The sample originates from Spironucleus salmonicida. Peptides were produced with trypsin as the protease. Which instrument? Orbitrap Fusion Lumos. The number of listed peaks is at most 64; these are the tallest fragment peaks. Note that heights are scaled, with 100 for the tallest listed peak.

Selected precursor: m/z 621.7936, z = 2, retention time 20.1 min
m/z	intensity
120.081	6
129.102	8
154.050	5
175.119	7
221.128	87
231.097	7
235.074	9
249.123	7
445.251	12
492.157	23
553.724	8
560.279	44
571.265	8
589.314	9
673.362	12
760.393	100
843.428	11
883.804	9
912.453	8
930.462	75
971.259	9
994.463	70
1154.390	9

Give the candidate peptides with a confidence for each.
TFSM[Oxidation]SLDQAAR
Confidence in the match: very strong
Runners-up: none

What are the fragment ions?
175.119 -> y1; 445.251 -> y4; 560.279 -> y5; 673.362 -> y6; 760.393 -> y7; 994.463 -> y9; 571.265 -> y10(2+); 249.123 -> b2; 843.428 -> y8-CH4SO; 930.462 -> y9-CH4SO; 221.128 -> a2; 235.074 -> int(SM[Oxidation]); 120.081 -> Imm-F

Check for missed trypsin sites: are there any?
None.

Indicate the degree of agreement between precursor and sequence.
Theoretical m/z = 621.7928, thus error = +1.3 ppm.

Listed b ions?
b2.